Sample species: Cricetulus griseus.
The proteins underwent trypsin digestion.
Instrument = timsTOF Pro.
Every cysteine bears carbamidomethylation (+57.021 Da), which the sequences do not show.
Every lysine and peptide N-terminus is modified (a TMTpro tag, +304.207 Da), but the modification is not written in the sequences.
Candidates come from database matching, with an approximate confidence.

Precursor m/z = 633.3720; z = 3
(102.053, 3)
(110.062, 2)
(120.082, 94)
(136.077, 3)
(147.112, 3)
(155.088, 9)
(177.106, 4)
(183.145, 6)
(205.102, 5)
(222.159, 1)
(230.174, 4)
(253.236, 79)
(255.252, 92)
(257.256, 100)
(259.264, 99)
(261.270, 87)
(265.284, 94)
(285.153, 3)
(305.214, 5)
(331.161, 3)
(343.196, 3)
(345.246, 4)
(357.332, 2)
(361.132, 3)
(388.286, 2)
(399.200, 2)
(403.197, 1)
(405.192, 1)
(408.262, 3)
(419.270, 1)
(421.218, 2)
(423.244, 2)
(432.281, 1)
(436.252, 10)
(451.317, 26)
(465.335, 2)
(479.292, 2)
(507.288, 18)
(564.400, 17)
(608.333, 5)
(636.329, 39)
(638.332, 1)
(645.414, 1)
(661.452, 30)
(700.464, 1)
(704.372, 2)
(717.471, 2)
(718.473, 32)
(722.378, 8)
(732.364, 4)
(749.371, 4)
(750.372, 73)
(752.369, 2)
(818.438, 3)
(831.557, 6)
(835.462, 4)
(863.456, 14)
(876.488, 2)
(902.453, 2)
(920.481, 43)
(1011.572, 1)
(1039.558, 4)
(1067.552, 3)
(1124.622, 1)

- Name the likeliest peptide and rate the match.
  MAENLGFLGPLK
How sure: high, 99%

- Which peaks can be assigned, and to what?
  451.317 y1, 564.400 y2, 661.452 y3, 718.473 y4, 831.557 y5, 436.252 b1, 507.288 b2, 636.329 b3, 750.372 b4, 863.456 b5, 920.481 b6, 1067.552 b7, 700.464 y4-H2O, 732.364 b4-H2O, 479.292 a2, 608.333 a3, 722.378 a4, 835.462 a5, 285.153 int NLG, 102.053 imm. E, 120.082 imm. F, 305.214 whole tag

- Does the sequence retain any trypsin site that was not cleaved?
  Missed sites: 0.

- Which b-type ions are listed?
  b1, b2, b3, b4, b5, b6 and b7.